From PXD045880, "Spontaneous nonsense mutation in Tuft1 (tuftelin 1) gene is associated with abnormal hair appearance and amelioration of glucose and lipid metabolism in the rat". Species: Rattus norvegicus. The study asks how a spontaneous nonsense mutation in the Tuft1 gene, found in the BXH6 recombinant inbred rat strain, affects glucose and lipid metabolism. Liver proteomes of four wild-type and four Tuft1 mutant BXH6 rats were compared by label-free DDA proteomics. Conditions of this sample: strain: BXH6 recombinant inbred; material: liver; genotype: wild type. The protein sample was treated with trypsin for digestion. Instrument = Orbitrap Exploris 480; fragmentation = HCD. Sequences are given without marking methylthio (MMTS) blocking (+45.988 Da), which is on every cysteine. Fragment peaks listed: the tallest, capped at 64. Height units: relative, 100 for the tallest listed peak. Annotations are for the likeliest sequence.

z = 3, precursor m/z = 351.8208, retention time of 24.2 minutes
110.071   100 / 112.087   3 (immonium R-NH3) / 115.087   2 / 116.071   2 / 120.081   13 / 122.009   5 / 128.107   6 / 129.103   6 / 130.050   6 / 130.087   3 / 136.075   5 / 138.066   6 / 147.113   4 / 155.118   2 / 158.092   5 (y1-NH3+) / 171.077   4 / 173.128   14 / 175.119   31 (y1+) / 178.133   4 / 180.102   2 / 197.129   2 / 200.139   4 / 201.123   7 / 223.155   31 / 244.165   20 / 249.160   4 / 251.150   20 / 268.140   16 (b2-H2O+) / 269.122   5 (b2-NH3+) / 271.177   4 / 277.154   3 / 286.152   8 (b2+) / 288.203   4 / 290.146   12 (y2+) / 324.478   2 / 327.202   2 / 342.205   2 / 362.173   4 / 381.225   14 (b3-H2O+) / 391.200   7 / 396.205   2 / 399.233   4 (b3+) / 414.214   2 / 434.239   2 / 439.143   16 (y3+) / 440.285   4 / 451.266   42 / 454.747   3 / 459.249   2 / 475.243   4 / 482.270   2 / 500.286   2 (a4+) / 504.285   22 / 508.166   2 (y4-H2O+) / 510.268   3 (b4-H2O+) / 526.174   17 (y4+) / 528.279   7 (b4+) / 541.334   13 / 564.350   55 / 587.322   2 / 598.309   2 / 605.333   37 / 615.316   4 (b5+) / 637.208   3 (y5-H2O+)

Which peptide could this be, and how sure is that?
ERLESCDR - almost certain

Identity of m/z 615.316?
mz=615.316; ion=b5+; description=the first 5 residues (ERLES), charge 1+